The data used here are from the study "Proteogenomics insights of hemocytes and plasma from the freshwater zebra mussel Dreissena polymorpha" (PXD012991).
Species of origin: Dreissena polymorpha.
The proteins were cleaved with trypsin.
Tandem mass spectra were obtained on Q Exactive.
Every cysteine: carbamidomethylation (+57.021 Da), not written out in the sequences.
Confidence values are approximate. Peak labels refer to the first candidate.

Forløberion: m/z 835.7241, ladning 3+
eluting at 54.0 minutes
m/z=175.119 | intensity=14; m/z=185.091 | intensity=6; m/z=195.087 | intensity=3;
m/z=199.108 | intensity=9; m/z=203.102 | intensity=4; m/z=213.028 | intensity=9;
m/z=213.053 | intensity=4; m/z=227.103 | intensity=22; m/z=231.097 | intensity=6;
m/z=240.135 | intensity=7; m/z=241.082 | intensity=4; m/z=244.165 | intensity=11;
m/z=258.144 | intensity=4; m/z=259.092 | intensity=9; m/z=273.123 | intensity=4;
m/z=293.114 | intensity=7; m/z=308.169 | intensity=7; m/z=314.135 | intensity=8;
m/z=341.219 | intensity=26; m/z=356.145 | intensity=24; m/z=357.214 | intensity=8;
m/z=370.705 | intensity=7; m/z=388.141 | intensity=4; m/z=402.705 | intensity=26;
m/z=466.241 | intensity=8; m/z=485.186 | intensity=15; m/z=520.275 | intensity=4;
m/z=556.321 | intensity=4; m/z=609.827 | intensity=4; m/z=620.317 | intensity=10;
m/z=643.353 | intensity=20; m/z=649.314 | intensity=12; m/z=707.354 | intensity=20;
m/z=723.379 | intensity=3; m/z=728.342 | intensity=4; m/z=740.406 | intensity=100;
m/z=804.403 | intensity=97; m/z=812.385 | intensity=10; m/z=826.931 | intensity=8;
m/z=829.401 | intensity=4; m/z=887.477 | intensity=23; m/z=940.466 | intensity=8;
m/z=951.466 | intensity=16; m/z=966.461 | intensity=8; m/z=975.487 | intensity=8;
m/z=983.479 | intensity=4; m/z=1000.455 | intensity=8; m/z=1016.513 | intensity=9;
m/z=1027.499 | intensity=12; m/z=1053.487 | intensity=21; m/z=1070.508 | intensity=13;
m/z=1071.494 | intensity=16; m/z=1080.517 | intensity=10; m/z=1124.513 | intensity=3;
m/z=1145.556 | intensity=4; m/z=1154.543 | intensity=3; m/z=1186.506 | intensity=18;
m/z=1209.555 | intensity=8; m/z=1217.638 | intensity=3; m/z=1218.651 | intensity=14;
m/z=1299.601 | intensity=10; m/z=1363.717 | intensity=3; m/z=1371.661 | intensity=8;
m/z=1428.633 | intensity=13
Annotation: 175.12: y1, 620.32: y5, 707.35: y6, 804.40: y7, 402.71: y7^2+, 951.47: y8, 1080.52: y9, 1209.56: y10, 1124.51: y18^2+, 258.14: b2, 357.21: b3, 520.28: b4, 649.31: b5, 812.39: b6, 983.48: b7, 1070.51: b8, 556.32: y5-64, 643.35: y6-64, 740.41: y7-64, 370.71: y7-64^2+, 887.48: y8-64, 1016.51: y9-64, 1145.56: y10-64, 240.14: b2-18, 966.46: b7-17, 1053.49: b8-17, 314.14: SPE internal, 356.15: PEE internal, 485.19: PEEE internal
Assignment: KEVYEYK[Carbamyl]SPEEEFPSGM[Oxidation]LQR
Certainty: 90%
Runners-up: none found
Modifications: carbamylation on K7 and oxidation on M17; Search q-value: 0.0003; Protein: Rho GDP-dissociation inhibitor (DPMN_025019, A0A9D4LPZ7); Observed mass: 2504.150 Da